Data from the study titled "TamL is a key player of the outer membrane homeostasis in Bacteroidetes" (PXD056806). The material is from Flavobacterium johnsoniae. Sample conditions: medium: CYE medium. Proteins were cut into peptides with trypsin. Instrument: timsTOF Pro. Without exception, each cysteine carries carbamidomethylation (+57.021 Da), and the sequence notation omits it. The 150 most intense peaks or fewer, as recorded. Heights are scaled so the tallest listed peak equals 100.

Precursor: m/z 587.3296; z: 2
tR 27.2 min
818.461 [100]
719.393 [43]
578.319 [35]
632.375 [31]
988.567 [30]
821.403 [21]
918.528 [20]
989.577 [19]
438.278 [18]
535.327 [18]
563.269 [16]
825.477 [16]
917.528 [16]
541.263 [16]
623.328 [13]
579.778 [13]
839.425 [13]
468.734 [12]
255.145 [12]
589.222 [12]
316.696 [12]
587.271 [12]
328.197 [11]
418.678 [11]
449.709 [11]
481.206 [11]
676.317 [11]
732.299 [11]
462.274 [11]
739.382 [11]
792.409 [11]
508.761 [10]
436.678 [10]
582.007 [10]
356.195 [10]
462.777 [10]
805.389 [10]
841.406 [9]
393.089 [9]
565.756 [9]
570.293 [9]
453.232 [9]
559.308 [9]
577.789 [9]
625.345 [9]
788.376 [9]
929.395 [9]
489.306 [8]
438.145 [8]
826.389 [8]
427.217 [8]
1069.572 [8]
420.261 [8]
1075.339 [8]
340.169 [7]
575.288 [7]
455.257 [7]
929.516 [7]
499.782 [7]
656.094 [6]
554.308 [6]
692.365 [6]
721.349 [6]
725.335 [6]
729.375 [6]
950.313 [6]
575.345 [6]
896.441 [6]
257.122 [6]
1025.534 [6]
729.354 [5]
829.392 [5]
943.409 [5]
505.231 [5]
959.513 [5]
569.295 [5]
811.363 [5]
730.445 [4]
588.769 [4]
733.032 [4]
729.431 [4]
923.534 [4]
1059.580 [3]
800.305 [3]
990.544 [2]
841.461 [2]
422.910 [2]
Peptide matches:
  NAAVVTETIQK | 0.99
Modified residues: none
Chemical formula: C50H88N14O18
Calculated monoisotopic mass: 1172.6401 Da
Error: +3.9 ppm
Cleavages seen: 5 of 10
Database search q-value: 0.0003
Species: Flavobacterium johnsoniae
Neutral mass: 1172.645 Da
Fragment annotation: 489.306 is y4; 719.393 is y6; 818.461 is y7; 917.528 is y8; 988.567 is y9; 257.122 is b3; 356.195 is b4; 455.257 is b5; 328.197 is a4; 578.319 is prec-H2O++; 989.577 is y9 13C
Probably co-isolated: EEIKPNQPPPPPPPPK, 3+, precursor 587.99. Ions: 535.327 is y5; 632.375 is y6; 729.431 is y7; 839.425 is b7; 923.534 is y9